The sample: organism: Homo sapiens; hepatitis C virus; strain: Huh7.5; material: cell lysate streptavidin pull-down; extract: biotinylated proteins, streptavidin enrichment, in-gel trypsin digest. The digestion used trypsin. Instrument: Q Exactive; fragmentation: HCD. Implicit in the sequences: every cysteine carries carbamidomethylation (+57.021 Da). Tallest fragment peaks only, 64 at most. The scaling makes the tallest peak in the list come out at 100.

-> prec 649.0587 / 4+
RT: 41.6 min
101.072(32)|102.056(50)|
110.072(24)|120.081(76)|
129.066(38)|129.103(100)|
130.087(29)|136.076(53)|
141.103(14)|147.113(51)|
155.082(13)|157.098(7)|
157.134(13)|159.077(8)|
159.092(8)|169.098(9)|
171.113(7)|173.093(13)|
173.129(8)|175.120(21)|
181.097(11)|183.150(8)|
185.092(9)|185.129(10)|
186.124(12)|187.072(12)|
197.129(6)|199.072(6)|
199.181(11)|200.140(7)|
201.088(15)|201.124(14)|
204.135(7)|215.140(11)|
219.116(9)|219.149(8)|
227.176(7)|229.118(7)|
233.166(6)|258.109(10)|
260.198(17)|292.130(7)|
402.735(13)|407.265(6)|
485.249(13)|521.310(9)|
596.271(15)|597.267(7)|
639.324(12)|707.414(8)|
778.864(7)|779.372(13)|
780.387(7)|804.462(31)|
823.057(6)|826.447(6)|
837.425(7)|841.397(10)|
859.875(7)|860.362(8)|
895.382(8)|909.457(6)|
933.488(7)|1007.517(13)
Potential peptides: {"AGEARPGPTAESASGPSEDPSVNFLK plus a sodium ion in place of a proton (+21.982 Da), site not determined": "very likely, 90%"}
Source protein: Sequestosome-1 (SQSTM1, Q13501)
Matched peaks:
| m/z | ion |
|---|---|
| 129.10 | y_1-H2O |
| 120.08 | immonium F |
| 147.11 | y_1 |
| 102.06 | immonium E |
| 129.07 | b_2 |
| 101.07 | a_2 |
| 804.46 | y_7 |
| 130.09 | y_1-NH3 |
| 260.20 | y_2 |
| 485.25 | b_5 |
| 779.37 | y_23+++ |
| 402.74 | y_7++ |
| 639.32 | b_7 |
| 258.11 | b_3 |
| 841.40 | y_25+++ |
| 521.31 | y_4 |
| 707.41 | y_6 |
| 895.38 | b_19++ |
| 837.43 | b_9 |
| 778.86 | y_15++ |
| 204.14 | y_3++ |
| 407.27 | y_3 |